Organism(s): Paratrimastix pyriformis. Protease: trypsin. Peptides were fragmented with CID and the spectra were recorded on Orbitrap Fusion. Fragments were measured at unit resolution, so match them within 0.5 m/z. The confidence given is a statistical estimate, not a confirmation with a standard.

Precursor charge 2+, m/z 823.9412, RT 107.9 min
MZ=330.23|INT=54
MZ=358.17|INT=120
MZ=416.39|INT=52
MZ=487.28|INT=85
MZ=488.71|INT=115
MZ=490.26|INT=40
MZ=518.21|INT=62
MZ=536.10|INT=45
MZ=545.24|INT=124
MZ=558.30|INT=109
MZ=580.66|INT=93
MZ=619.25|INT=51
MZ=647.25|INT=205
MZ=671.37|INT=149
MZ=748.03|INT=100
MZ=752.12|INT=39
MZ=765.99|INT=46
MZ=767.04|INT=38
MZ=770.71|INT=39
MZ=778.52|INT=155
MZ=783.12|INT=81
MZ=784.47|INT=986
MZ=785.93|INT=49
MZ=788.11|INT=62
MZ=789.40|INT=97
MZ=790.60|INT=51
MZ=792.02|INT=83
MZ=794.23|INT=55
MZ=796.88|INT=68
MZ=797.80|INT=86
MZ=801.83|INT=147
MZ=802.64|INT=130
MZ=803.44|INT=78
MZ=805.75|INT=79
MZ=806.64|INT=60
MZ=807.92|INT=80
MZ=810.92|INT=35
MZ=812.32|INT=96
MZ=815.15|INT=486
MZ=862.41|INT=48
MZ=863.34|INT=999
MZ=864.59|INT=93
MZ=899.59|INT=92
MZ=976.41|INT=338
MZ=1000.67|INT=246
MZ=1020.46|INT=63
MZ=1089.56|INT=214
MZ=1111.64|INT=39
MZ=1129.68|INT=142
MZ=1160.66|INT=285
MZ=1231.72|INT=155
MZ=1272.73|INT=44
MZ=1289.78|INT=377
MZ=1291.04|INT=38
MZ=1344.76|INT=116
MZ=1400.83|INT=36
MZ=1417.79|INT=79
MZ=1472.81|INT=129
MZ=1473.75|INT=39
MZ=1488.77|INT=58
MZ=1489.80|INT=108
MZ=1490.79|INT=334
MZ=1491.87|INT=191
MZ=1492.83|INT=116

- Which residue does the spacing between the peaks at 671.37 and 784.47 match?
  The spacing comes out at 113.10. That corresponds to leucine or isoleucine (L/I), residue mass 113.08.

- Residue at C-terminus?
  Arginine, R.

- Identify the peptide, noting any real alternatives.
  (tmt)-QC(cam)ETDILAALQR
Certainty: 99%
Alternatives: -

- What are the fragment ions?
  330.23: a1; 358.17: b1; 416.39: y3; 487.28: y4; 490.26: a2; 518.21: b2; 558.30: y5; 619.25: a3; 647.25: b3; 671.37: y6; 784.47: y7; 815.15: p-H2O++; 863.34: b5; 899.59: y8; 976.41: b6; 1000.67: y9; 1089.56: b7; 1111.64: y10-H2O; 1129.68: y10; 1160.66: b8; 1231.72: b9; 1272.73: y11-NH3; 1289.78: y11; 1344.76: b10; 1472.81: b11; 1473.75: b11 13C

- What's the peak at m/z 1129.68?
  For m/z 1129.68, the assignment is y10: the last 10 residues (ETDILAALQR), charge 1+.

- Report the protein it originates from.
  Eukaryotic translation initiation factor 5 (PAPYR_3947, A0ABQ8UN48), residues 902 to 913.

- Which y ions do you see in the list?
  y3, y4, y5, y6, y7, y8, y9, y10 and y11.

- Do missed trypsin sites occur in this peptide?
  None.